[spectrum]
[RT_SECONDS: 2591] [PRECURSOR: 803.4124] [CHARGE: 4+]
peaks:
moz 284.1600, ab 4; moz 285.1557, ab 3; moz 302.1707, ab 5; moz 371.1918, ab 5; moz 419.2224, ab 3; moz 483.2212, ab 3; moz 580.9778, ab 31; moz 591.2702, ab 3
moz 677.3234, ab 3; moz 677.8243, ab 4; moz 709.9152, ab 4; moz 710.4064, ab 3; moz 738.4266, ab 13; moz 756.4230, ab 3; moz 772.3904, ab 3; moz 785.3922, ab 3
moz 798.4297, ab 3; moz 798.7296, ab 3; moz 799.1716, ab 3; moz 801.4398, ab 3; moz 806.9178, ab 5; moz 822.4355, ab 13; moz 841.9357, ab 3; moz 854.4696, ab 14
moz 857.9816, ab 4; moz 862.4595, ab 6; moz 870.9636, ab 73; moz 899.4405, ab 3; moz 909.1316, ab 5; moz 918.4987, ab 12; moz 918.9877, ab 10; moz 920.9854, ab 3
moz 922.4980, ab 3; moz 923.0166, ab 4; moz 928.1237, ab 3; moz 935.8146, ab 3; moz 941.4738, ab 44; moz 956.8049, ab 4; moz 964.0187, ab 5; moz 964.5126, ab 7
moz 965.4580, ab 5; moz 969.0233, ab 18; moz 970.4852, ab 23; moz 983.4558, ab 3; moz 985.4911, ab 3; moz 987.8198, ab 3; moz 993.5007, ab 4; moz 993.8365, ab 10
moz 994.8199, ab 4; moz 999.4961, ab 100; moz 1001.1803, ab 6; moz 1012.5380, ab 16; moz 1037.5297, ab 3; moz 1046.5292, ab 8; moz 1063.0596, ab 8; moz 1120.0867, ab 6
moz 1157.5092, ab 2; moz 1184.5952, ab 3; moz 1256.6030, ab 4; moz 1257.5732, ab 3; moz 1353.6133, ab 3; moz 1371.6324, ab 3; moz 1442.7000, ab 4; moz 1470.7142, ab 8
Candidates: {"TLSSPSNRPSGEASVPPTSAVGRMYPPRSPK": 0.90}
Modifications: none
Formula: C137H224N42O45S
Calculated monoisotopic mass: 3209.6251 Da
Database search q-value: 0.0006
Neutral mass: 3209.620 Da
Peak assignments: y15^2 822.4355, y16^2 870.9636, y16^3 580.9778, y18^2 964.0187, y23^2 1184.5952, y26^3 909.1316, y27^3 941.4738, y28^3 970.4852, y29^3 999.4961, b3 302.1707, b14 1371.6324, b15 1470.7142, y16-17^2 862.4595, b3-18 284.1600, b4-18 371.1918, b14-18 1353.6133, b14-18^2 677.3234, b14-17^2 677.8243, b25-18^2 1256.6030, parent-17^4 799.1716, y18^2 isotope 964.5126

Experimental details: The sample analysed here came from Mus musculus. Sample details: strain: NRAS-mutated mouse melanoma cells; material: cultured melanoma cells; medium: HAM F-12 with 10% fetal bovine serum; extract: anti-ARAF immunoprecipitation, on-bead tryptic digest. Protein digestion was performed with trypsin. The mass spectrometer used was Q Exactive HF-X, with HCD as the fragmentation method.